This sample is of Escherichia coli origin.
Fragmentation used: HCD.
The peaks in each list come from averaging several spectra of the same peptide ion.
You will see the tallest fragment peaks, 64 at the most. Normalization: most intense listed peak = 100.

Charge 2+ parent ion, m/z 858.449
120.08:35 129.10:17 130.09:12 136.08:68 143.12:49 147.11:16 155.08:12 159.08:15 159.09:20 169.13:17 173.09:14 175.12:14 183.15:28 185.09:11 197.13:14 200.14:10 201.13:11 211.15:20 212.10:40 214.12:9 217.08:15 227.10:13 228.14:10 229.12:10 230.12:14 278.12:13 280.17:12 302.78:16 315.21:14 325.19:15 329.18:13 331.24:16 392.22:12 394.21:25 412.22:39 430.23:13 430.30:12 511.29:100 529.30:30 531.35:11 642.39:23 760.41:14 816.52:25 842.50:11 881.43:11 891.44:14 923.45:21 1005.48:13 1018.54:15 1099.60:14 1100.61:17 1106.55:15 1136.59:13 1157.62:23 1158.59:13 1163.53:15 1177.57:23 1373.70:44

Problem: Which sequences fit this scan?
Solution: {"ATGLPVATNMIATNWR": "99%"}

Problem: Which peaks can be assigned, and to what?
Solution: 155.08 = b2-H2O | 159.09 = imm. W | 173.09 = b2 | 175.12 = y1 | 212.10 = b3-H2O | 230.12 = b3 | 325.19 = b4-H2O | 760.41 = y6 | 891.44 = y7 | 1005.48 = y8 | 1106.55 = y9 | 1177.57 = y10 | 1373.70 = y12

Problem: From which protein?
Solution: Glucarate dehydratase-related protein (gudX, Q46915), residues 280 to 295.

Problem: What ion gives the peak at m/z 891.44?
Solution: The peak at m/z 891.44 belongs to y7, i.e. the last 7 residues (MIATNWR), charge 1+.